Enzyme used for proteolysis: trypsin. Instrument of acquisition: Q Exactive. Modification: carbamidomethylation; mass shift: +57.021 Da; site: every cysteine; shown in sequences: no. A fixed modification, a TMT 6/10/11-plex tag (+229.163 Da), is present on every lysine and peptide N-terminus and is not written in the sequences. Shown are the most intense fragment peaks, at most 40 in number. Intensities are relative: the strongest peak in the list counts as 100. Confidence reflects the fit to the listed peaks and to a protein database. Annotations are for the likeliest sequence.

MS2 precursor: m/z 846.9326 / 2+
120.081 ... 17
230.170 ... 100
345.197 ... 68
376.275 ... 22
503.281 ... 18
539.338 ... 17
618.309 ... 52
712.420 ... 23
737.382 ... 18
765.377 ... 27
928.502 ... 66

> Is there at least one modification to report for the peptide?
No reportable modification.

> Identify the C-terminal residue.
K, that is, lysine.

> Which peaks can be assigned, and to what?
376.275 y(1) | 539.338 y(2) | 928.502 y(5) | 345.197 b(1) | 618.309 b(3) | 765.377 b(4) | 503.281 a(2) | 737.382 a(4) | 120.081 imm(F) | 230.170 whole tag

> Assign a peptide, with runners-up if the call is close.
{"DWSFPYEYK": "almost certain"}